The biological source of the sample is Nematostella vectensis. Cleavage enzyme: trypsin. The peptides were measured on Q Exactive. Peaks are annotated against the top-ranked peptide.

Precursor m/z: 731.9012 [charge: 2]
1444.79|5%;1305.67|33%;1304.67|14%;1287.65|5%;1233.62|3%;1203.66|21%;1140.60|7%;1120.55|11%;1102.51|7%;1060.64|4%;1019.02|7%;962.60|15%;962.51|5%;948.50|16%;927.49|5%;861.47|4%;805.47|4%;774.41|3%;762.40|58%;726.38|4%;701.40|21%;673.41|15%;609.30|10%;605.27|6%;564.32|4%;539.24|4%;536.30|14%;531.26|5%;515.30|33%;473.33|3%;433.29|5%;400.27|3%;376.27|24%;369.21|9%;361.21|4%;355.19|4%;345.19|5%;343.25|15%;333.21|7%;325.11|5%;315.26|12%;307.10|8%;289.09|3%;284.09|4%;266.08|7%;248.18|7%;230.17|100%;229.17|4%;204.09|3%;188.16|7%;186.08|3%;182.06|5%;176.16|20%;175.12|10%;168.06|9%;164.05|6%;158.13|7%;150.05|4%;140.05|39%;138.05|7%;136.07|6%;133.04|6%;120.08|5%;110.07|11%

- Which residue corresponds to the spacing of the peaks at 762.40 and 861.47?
  The interval measures 99.07 and matches valine (V), residue mass 99.07.

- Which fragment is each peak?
  - y1 +K[TMT6plex], 376.27
- y2 +C[Carbamidomethyl], 536.30
- y4 +PE, 762.40
- y5 +V, 861.47
- y6 +S, 948.50
- y8 +GD, 1120.55
- b1 +[TMT6plex]-L, 343.25
- b2 +G, 400.27
- b3 +D, 515.30
- b5 +SV, 701.40
- b7 +PE, 927.49
- a1, 315.26
- a5, 673.41
- imm C(cam), 133.04
- whole tag, 230.17

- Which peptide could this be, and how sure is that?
  [TMT6plex]-LGDSVPEC[Carbamidomethyl]K[TMT6plex] (0.99)

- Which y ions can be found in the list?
  y1, y2, y4, y5, y6 and y8.